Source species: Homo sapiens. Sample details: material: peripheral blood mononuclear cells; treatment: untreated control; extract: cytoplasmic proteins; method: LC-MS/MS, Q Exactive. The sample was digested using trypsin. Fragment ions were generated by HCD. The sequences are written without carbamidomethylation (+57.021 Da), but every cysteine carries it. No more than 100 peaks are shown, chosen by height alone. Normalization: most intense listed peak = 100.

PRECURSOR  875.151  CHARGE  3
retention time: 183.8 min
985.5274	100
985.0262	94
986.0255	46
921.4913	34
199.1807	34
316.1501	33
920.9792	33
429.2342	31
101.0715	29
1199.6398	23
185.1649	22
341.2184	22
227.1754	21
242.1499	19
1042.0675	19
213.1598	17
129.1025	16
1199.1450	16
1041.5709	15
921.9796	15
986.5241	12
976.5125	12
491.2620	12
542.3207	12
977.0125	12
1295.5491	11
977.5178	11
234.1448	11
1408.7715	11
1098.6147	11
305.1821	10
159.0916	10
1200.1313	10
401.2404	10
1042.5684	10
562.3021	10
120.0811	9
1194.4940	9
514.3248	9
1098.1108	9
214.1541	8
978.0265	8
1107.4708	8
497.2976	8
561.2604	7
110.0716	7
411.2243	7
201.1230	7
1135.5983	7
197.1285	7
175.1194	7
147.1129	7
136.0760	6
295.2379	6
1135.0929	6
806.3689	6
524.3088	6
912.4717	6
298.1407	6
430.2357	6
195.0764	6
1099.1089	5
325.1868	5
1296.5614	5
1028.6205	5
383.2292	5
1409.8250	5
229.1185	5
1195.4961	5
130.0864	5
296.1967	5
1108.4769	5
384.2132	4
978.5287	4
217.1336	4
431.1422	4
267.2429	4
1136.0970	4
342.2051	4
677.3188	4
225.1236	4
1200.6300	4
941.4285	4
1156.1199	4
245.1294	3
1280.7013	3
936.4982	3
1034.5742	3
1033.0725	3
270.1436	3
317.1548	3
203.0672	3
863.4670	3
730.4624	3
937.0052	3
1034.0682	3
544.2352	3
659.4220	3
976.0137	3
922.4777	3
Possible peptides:
  ILSDLLPFCRPGPEGQLAATALRK (confidence 99%)
Modifications: only the fixed ones
Explained intensity: 61%
Cleavages seen: 9 of 23
From protein: Rho guanine nucleotide exchange factor 1 (ARHGEF1, Q92888)
Organism: Homo sapiens
Measured neutral mass: 2622.431 Da
Order not shown by the fragments: S3-D4, F8-E14, G15-L17, A19-R23
Marked peaks:
ion	m/z
y1	147.1129
y6	659.4220
y7	730.4624
y10	1028.6205
y17^2	936.4982
y18^2	985.0262
y19^2	1041.5709
y20^2	1098.1108
y22^2	1199.1450
b2	227.1754
b4	429.2342
b5	542.3207
y1-H2O	129.1025
y1-NH3	130.0864
y18-H2O^2	976.0137
y18-NH3^2	976.5125
b3-H2O	296.1967
b4-H2O	411.2243
b5-H2O	524.3088
a2	199.1807
a4	401.2404
a5	514.3248
int LSD-H2O	298.1407
int LSD	316.1501
int DLL	342.2051
int PFCR	561.2604
imm(Q)	101.0715
imm(F)	120.0811
int LSD 13C	317.1548
b4 13C	430.2357
y17^2 13C	937.0052
y18-NH3^2 13C	977.0125
y18-NH3^2 13C2	977.5178
y18-NH3^2 13C3	978.0265
y18^2 13C	985.5274
y18^2 13C2	986.0255
y18^2 13C3	986.5241
y19^2 13C	1042.0675
y19^2 13C2	1042.5684
y20^2 13C	1098.6147
y20^2 13C2	1099.1089
y22^2 13C	1199.6398
y22^2 13C2	1200.1313
y22^2 13C3	1200.6300